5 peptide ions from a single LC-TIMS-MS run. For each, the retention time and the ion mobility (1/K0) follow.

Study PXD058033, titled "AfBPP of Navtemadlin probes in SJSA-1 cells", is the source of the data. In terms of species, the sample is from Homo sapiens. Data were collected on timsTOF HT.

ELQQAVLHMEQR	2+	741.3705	8.3	1.106
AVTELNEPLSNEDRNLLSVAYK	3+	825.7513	14.9	1.007
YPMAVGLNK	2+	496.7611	8.3	0.898
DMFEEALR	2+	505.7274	12.3	0.909
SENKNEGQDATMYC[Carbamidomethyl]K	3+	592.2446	3.6	0.860